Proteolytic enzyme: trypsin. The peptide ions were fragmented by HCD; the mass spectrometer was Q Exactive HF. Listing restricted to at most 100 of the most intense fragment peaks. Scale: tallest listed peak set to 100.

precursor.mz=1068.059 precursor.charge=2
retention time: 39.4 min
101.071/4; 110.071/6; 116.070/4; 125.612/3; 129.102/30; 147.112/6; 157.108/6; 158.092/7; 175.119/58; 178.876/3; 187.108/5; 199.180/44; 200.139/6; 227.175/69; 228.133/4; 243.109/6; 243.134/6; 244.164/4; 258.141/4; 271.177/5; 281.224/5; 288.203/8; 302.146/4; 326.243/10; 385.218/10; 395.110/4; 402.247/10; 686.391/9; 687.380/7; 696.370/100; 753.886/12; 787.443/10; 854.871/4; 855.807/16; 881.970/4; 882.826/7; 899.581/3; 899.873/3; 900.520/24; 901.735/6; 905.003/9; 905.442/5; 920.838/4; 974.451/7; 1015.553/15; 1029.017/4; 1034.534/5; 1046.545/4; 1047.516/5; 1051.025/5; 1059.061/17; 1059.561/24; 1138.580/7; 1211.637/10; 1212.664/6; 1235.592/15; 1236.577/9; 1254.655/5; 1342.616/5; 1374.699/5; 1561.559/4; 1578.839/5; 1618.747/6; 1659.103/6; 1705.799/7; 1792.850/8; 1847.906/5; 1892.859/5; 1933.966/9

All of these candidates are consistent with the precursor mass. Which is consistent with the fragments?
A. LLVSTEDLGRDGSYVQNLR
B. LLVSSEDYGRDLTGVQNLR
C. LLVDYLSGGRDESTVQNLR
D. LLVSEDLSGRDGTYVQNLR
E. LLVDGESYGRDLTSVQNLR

The answer is B.

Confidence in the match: 99%
Annotation: {"696.370": "y12^2", "227.175": "b2", "175.119": "y1", "199.180": "a2", "900.520": "y8", "1059.561": "precursor-NH3^2", "1059.061": "precursor-H2O^2", "1235.592": "b11", "1015.553": "y9", "753.886": "b14^2", "326.243": "b3", "402.247": "y3", "787.443": "y7", "1211.637": "y11-NH3", "385.218": "y3-NH3", "686.391": "y6", "1792.850": "y16-NH3", "288.203": "y2", "1705.799": "y15-NH3", "158.092": "y1-NH3", "157.108": "y1-H2O", "243.109": "internal-QN", "200.139": "internal-VQ-CO", "1374.699": "y12-NH3", "187.108": "internal-VS", "905.442": "y16^2", "271.177": "y2-NH3", "1847.906": "b17", "101.071": "imm Q", "228.133": "internal-VQ"}